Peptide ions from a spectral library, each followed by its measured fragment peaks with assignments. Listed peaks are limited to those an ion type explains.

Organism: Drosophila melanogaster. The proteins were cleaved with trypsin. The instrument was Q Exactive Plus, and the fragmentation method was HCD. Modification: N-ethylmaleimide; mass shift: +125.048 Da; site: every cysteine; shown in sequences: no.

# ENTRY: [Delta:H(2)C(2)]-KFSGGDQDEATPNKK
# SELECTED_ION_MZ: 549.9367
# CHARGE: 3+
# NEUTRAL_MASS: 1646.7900
m/e, I(rel), ion
129.102, 649, y(1)-H2O
147.113, 354, y(1)
155.118, 349, b(1)
275.208, 212, y(2)
309.648, 225, b(6)++
340.198, 385, internal PNK
431.190, 223, b(8)++
486.304, 999, y(4)
503.262, 250, b(5)
507.251, 179, y(9)-NH3++
515.762, 199, y(9)++
543.934, 431, parent-H2O+++
544.264, 804, parent-NH3+++
587.352, 557, y(5)
601.264, 212, b(6)-NH3
618.287, 562, b(6)
658.389, 616, y(6)
747.351, 266, y(14)++
787.434, 209, y(7)
861.374, 532, b(8)
902.460, 281, y(8)
Confidence: highly likely, 90%

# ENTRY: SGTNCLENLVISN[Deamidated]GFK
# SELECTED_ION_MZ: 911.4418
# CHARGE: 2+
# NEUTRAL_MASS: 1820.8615
m/e, I(rel), ion
129.103, 999, y(1)-H2O
130.086, 381, y(1)-NH3
147.113, 635, y(1)
351.203, 320, y(3)
466.231, 386, y(4)
553.263, 636, y(5)
666.348, 638, y(6)
765.414, 455, y(7)
992.543, 445, y(9)
1121.583, 349, y(10)
1462.730, 315, y(12)
Confidence: almost certain, 99%